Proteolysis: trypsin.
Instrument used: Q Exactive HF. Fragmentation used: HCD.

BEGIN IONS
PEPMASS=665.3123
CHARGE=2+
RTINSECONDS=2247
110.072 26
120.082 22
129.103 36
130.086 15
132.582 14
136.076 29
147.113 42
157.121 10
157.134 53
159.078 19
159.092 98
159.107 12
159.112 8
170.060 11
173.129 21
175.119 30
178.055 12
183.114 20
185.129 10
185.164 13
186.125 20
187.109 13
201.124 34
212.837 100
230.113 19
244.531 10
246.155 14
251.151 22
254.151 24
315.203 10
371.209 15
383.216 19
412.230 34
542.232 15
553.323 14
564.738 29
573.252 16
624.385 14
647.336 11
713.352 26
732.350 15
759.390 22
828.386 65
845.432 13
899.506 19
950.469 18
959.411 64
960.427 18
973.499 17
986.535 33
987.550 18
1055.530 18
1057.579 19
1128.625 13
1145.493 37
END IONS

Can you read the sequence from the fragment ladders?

Given a precursor m/z of 665.3123 and a charge of 2+, the neutral mass equals 1328.610 Da.

y series read C-terminus first; origin at water plus a proton (19.018):
y1 175.119: +156.101 = R
y2 246.155: +71.036 = A
y3 383.216: +137.061 = H
y5 553.323: +170.107 = possibly A + V, or G + L/I (order not shown)
y6 713.352: +160.029 = C(+57.02)
y7 828.386: +115.034 = D
y8 959.411: +131.025 = M
y9 1145.493: +186.082 = W
Subtract the last y ion from the whole peptide (MH+): 184.12 = possibly A + L/I (order not shown)

Take a proton (1.007) as the start and read the b series from the N-terminus:
b2 185.129: +184.122 = possibly A + L/I (order not shown)
b3 371.209: +186.080 = W

These singly charged ions give only part of the sequence: (184.122 Da)WMDC(+57.02)(170.107 Da)HAR.

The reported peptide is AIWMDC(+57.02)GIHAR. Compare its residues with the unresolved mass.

Gap 184.122 -> AI (184.121)
Gap 170.107 -> GI (170.106)
Whole peptide: calculated 1328.612 Da, measured 1328.610.

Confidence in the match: high
Peak identities:
- 110.07: H immonium
- 157.13: a2
- 159.09: W immonium
- 175.12: y1
- 185.13: b2
- 246.16: y2
- 371.21: b3
- 383.22: y3
- 553.32: y5
- 564.74: y9-NH3^2
- 573.25: y9^2
- 713.35: y6
- 828.39: y7
- 959.41: y8
- 1145.49: y9